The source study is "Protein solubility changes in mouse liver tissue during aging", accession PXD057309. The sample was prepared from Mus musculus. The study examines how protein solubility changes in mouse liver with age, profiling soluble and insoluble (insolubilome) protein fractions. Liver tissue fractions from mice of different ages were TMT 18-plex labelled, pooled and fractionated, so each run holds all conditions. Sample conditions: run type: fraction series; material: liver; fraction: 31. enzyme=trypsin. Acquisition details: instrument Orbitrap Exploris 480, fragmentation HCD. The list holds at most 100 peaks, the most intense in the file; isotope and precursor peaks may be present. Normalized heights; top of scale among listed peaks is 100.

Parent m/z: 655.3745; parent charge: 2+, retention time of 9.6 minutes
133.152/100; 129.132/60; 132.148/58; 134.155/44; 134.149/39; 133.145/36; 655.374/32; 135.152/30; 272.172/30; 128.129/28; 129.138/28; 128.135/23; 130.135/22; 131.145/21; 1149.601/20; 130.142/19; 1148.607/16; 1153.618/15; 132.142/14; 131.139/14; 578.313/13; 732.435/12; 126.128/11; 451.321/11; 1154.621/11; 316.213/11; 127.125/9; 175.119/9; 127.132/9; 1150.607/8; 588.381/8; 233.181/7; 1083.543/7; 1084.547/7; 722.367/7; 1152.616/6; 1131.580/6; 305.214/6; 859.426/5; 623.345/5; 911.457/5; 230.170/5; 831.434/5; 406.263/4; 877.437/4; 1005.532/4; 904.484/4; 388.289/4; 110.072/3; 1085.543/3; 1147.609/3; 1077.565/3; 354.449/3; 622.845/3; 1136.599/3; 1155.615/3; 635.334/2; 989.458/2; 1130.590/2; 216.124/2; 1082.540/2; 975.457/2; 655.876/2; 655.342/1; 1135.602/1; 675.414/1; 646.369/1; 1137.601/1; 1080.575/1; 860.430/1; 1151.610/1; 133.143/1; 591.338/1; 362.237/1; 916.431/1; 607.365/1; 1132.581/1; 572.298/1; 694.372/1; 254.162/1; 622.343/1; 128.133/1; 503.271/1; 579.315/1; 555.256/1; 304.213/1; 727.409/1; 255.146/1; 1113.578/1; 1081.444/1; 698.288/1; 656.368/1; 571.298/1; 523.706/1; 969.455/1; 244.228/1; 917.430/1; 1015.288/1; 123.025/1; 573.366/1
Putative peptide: (tmtpro)-TGDGSHK(tmtpro)
Match probability: 0.99
Calculated monoisotopic mass: 1308.7283 Da; Precursor mass error: +4.7 ppm; Share of listed intensity explained: 74%; Backbone bonds with an ion: 5 of 6; Precursor neutral mass: 1308.734 Da; Order not fixed by the main ion series: G2-D3
Annotation: 110.072 -> imm H, 126.128 -> reporter, 127.125 -> reporter, 127.132 -> reporter, 128.129 -> reporter, 128.133 -> reporter, 128.135 -> reporter, 129.132 -> reporter, 129.138 -> reporter, 130.135 -> reporter, 130.142 -> reporter, 131.139 -> reporter, 131.145 -> reporter, 132.142 -> reporter, 132.148 -> reporter, 133.143 -> reporter, 133.145 -> reporter, 133.152 -> reporter, 134.149 -> reporter, 134.155 -> reporter, 135.152 -> reporter, 305.214 -> tag ion, 406.263 -> b1, 451.321 -> y1, 578.313 -> b3, 579.315 -> b3 isotope, 588.381 -> y2, 635.334 -> b4, 646.369 -> parent-H2O++, 655.374 -> parent++, 655.876 -> parent++ isotope, 675.414 -> y3, 694.372 -> a5, 722.367 -> b5, 732.435 -> y4, 831.434 -> a6, 859.426 -> b6, 860.430 -> b6 isotope, 904.484 -> y6